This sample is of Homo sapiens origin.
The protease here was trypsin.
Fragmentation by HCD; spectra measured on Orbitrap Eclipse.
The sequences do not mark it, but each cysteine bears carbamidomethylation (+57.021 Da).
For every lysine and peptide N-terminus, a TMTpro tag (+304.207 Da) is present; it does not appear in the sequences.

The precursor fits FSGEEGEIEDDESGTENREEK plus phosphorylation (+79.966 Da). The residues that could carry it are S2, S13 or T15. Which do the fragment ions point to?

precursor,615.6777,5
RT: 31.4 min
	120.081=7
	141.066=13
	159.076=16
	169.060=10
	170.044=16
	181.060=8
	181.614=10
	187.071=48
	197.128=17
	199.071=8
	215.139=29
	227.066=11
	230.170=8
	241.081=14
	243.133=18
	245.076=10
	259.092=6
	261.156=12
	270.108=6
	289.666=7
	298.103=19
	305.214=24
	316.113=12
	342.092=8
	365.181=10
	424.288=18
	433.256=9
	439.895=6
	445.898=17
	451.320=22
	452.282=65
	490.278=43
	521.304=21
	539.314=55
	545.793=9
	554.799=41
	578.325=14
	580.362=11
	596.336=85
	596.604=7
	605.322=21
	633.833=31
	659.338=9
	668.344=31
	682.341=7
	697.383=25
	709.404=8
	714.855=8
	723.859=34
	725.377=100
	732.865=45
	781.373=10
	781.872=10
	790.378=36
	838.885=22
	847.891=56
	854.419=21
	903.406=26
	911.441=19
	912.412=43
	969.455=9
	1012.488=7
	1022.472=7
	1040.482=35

Ion evidence (y7++ at 605.322 and y8++ at 633.833) fits S13, not T15. The fragment evidence, b2+ at 539.314, b3+ at 596.336 and b4+ at 725.377, agrees with S13 but not with S2. Localized to S13: FSGEEGEIEDDES[Phospho]GTENREEK.

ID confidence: very strong, 99%
Matched peaks: 725.377 b4+, 596.336 b3+, 452.282 b1+, 847.891 y12-H3PO4++, 539.314 b2+, 187.071 int GE, 732.865 y10-H3PO4++, 912.412 y13-H3PO4++, 490.278 y5++, 554.799 y6++, 790.378 y11-H3PO4++, 1040.482 b7+, 633.833 y8++, 668.344 y9-H3PO4++, 215.139 int EI-CO, 697.383 a4+, 305.214 cleaved tag, 451.320 y1+, 854.419 b5+, 521.304 b2-H2O+, 605.322 y7++, 911.441 b6+, 298.103 int GEE-H2O, 243.133 int EI, 424.288 a1+, 159.076 int GT, 578.325 b3-H2O+, 241.081 int EE-H2O, 141.066 int GT-H2O, 316.113 int GEE, 580.362 y2+, 227.066 int ED-H2O, 245.076 int ED, 169.060 int GE-H2O, 545.793 y6-H2O++, 433.256 y4++, 709.404 y3+, 1012.488 a7+, 1022.472 b7-H2O+, 120.081 F immonium, 259.092 int EE